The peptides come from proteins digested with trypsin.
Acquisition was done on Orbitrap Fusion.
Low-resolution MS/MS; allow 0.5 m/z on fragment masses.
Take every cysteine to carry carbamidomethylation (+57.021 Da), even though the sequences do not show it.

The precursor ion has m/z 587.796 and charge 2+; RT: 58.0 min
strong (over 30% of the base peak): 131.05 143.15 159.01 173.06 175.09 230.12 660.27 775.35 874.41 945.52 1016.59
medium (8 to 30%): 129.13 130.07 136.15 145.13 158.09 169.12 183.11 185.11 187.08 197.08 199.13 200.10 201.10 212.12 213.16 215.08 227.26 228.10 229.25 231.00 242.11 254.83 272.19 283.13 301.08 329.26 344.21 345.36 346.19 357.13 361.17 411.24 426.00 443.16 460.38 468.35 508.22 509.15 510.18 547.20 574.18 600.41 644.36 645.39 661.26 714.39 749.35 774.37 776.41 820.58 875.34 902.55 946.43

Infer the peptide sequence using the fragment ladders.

Taking the precursor at m/z 587.796 with its charge of 2+, we get a neutral mass of 1173.577 Da.

y series, C-terminal end first, starting from the mass of water plus a proton (19.018):
y1 175.09: +156.07 = R
y? 361.17: +186.08 = a mass that would fit W, or A + D, or E + G, or S + V
y? 547.20: +186.03 = W
y? 660.27: +113.07 = L/I
y? 775.35: +115.08 = D
y? 874.41: +99.06 = V
y? 945.52: +71.11 = A
y? 1016.59: +71.07 = A
Beyond the last y ion, up to the whole peptide (MH+): 157.99 = a mass that would fit A + S, or G + T

Beginning at a proton (1.007), read the b ions from the N-terminus:
b? 230.12: +229.11 = a mass that would fit D + N, or K/Q + T
b? 301.08: +70.96 = A

Partial sequence: <gap 157.99>AAVDLW<gap 186.08>R. Mass does not tell L from I, so L stands for either.

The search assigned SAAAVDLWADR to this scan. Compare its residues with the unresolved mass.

SA weighs 158.069, for the gap of 157.99.
AD weighs 186.064, for the gap of 186.08.
The whole peptide comes to 1173.578 Da, against 1173.577 measured.

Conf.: 0.99
Peak labels:
y6+ 775.35
b3+ 230.12
y1+ 175.09
y5+ 660.27
y7+ 874.41
a2+ 131.05
y8+ 945.52
y9+ 1016.59
y4+ 547.20
b4+ 301.08
y7+ iso1 875.34
y3+ 361.17
b3-H2O+ 212.12
y6+ iso1 776.41
y8+ iso1 946.43
b4-H2O+ 283.13
y5+ iso1 661.26
y1-NH3+ 158.09